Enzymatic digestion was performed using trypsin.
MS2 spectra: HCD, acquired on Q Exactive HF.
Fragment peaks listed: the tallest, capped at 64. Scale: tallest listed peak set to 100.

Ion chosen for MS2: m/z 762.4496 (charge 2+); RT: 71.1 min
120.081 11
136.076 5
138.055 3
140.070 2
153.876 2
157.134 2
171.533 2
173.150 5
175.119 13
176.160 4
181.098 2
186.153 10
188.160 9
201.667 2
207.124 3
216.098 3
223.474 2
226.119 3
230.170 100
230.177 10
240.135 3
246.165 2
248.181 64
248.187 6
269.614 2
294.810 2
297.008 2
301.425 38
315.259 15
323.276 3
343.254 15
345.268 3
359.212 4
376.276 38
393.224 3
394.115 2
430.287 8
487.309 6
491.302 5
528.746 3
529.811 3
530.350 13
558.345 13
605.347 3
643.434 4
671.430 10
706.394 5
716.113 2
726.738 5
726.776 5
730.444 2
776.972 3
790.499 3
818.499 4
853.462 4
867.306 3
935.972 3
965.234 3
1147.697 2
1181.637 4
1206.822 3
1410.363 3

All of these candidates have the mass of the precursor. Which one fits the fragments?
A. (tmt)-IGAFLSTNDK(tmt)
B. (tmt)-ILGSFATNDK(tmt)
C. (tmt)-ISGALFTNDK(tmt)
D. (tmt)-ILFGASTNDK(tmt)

Final answer: C, (tmt)-ISGALFTNDK(tmt). A count of matched b and y ions gives 7 for A, 7 for B, 12 for C and 7 for D.

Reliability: 99%
Peaks accounted for:
immonium F: 120.081
SGA internal: 216.098
whole tag: 230.170
a1: 315.259
b1: 343.254
y1: 376.276
b2: 430.287
b3: 487.309
y2: 491.302
a4: 530.350
b4: 558.345
y3: 605.347
a5: 643.434
b5: 671.430
y4: 706.394
a6: 790.499
b6: 818.499
y5: 853.462
y9: 1181.637